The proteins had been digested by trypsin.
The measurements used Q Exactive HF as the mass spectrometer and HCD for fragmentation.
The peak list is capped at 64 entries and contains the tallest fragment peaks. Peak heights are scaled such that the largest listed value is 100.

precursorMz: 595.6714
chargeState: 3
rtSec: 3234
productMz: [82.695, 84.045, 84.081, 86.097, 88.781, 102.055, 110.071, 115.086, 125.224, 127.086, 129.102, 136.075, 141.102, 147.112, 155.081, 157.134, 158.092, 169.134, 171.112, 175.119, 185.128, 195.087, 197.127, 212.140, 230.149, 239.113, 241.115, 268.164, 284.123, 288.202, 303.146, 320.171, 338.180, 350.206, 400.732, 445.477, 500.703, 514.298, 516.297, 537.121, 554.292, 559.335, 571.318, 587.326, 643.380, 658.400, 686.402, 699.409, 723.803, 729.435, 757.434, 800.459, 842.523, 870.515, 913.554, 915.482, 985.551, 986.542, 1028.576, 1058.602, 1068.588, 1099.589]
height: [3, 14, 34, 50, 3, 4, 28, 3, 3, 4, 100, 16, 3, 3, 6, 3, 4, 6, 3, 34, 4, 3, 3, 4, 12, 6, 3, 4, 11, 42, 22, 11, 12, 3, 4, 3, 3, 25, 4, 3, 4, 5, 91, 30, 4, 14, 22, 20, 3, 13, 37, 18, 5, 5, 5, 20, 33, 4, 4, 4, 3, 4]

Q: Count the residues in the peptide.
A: 16 residues.

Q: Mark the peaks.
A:
  84.045 imm(E-H2O)
  84.081 imm(K-NH3)
  86.097 imm(L/I)
  102.055 imm(E)
  127.086 int(GP-CO)
  136.075 imm(Y)
  155.081 int(GP)
  157.134 int(AL-CO)
  158.092 y1-NH3
  169.134 int(PV-CO)
  171.112 int(VA)
  175.119 y1
  185.128 int(AL)
  197.127 int(PV)
  212.140 int(TK-H2O)
  230.149 int(TK)
  268.164 int(PVA)
  284.123 int(GPE)
  288.202 y2
  303.146 b2-NH3
  320.171 b2
  350.206 y6++
  400.732 y7++
  514.298 y4
  516.297 b4
  554.292 y5-NH3
  559.335 a5
  571.318 y5
  587.326 b5
  658.400 a6
  686.402 b6
  699.409 y6
  729.435 a7
  757.434 b7
  800.459 y7
  842.523 a8
  870.515 b8
  915.482 y8
  985.551 b9
  1028.576 y9
  1068.588 b10-H2O
  1099.589 y10

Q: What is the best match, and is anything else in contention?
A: YRPVAVALDTKGPEIR [very strong, 99%]

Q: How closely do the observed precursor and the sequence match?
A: Taking 595.6721 as the calculated m/z, the error equals -1.2 ppm.

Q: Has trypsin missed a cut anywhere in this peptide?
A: Number missed: 1, directly after K11.